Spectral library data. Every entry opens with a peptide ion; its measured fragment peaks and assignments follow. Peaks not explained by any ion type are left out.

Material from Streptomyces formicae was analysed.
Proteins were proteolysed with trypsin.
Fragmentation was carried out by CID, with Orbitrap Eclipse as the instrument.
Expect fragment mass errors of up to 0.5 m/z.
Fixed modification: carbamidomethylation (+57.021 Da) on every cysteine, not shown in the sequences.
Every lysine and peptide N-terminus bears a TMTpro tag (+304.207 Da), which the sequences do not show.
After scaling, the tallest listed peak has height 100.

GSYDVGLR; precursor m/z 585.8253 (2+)
175.12 [2] "y1"
328.18 [2] "y3-NH3"
427.32 [2] "y4-NH3"
444.29 [100] "y4"
449.27 [1] "b2"
576.84 [8] "p-H2O++"
727.40 [99] "b4"
728.30 [4] "b4 isotope"
826.42 [6] "b5"
883.45 [6] "b6"
996.60 [8] "b7"
997.44 [1] "b7 isotope"
How sure: 0.99

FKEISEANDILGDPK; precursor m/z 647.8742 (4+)
274.67 [28] "y2++"
451.31 [9] "y1"
548.37 [100] "y2"
549.34 [12] "y2 isotope"
563.77 [13] "b4++"
623.81 [98] "y9++"
663.38 [9] "y3"
720.41 [31] "y4"
721.40 [6] "y4 isotope"
764.38 [4] "b8++"
821.96 [26] "b9++"
833.48 [6] "y5"
834.44 [2] "y5 isotope"
878.48 [42] "b10++"
934.98 [3] "b11++"
963.53 [8] "b12++"
1021.02 [32] "b13++"
How sure: 0.99

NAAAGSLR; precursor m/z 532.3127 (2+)
175.11 [16] "y1"
357.25 [6] "y3-H2O"
415.28 [11] "y4-NH3"
419.28 [21] "b1"
432.24 [17] "y4"
490.34 [13] "b2"
523.31 [100] "p-H2O++"
561.32 [35] "b3"
632.38 [21] "b4"
645.36 [22] "y7"
689.45 [20] "b5"
758.50 [17] "b6-H2O"
776.47 [33] "b6"
871.54 [22] "b7-H2O"
889.56 [58] "b7"
How sure: 0.99

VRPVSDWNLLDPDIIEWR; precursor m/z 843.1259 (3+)
361.12 [10] "y2"
362.12 [2] "y2 isotope"
479.79 [27] "b6++"
603.41 [3] "y4"
629.85 [14] "b8++"
686.48 [20] "b9++"
716.43 [19] "y5"
717.44 [9] "y5 isotope"
743.38 [16] "b10++"
800.90 [100] "b11++"
831.56 [3] "y6"
906.48 [8] "b13++"
928.46 [71] "y7"
929.47 [51] "y7 isotope"
958.65 [3] "b6"
963.06 [2] "b14++"
1043.51 [15] "y8"
1044.53 [11] "y8 isotope"
1084.56 [16] "b16++"
1156.56 [9] "y9"
1371.73 [2] "b9"
1484.83 [2] "b10"
1485.77 [2] "b10 isotope"
1569.77 [8] "y12"
1599.88 [3] "b11"
How sure: 0.99